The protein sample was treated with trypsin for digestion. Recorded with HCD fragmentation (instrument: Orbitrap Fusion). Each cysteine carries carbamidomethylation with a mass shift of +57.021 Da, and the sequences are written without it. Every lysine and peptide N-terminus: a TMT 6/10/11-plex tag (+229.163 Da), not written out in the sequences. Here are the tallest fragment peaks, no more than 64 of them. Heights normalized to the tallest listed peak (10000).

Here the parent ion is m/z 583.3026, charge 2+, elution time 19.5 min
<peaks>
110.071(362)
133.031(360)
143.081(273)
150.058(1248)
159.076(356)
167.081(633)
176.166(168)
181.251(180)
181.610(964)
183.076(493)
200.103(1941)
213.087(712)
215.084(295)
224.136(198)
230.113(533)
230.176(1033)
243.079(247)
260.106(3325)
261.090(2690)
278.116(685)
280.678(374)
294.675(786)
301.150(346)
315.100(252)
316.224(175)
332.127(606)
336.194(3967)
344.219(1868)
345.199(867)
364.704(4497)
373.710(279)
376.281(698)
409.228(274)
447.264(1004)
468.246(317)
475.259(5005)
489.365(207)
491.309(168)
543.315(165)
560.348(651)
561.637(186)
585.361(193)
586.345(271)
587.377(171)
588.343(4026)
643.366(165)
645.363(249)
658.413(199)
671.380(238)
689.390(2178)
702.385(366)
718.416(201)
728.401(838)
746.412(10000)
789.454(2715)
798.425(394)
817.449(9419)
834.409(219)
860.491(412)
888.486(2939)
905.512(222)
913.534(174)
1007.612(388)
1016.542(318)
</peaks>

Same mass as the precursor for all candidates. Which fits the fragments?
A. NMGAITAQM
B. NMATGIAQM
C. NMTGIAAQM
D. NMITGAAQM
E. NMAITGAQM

D = NMITGAAQM. Matched b and y ions: 7 for A, 7 for B, 8 for C, 10 for D and 7 for E.

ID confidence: 99%
Fragment assignments: 143.081 internal AA; 150.058 y1; 159.076 internal TG; 200.103 internal AQ; 230.113 internal TGA; 260.106 y2-H2O; 261.090 y2-NH3; 278.116 y2; 301.150 internal TGAA; 316.224 a1; 332.127 y3-NH3; 344.219 b1; 447.264 a2; 475.259 b2; 560.348 a3; 588.343 b3; 671.380 b4-H2O; 689.390 b4; 718.416 a5; 728.401 b5-H2O; 746.412 b5; 789.454 a6; 817.449 b6; 860.491 a7; 888.486 b7; 1016.542 b8